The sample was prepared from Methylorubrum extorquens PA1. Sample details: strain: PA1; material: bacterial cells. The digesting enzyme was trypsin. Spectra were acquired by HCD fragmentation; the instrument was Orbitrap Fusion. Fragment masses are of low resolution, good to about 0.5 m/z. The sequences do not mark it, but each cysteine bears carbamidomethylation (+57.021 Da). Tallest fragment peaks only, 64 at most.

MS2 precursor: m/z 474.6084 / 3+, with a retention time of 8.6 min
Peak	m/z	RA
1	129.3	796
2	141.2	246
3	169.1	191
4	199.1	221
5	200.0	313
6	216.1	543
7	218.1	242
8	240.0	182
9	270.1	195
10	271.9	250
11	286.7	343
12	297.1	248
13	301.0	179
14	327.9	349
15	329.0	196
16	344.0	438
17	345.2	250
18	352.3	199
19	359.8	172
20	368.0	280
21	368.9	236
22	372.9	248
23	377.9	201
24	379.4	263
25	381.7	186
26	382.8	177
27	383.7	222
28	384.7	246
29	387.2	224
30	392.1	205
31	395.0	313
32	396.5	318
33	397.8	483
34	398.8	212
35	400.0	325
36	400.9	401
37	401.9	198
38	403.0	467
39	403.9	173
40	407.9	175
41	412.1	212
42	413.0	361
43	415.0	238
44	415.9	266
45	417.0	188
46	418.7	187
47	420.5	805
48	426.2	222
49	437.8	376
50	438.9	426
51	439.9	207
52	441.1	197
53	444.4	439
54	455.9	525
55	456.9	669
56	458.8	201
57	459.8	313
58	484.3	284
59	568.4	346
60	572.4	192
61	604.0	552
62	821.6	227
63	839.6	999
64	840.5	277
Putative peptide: SQAPAKPAVKPEAK, probability 99%
Modified residues: none
Elemental formula: C63H108N18O19
Precursor mass error: -0.3 ppm
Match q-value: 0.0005
Protein: Methylenetetrahydrofolate reductase (Mchl_1881, B7KV73)
Protein's organism: Methylorubrum extorquens
Stretches of unproven order: S1-Q2, P4-A5, P7-V9, P11-E12, A13-K14
Fragment assignments: 199.1 b2-NH3; 216.1 b2; 218.1 y2; 270.1 b3-NH3; 403.0 y12 3+; 420.5 y8 2+; 444.4 y4; 484.3 y9 2+; 568.4 y11 2+; 572.4 y5; 604.0 y12 2+; 839.6 y8; 840.5 y8 M+1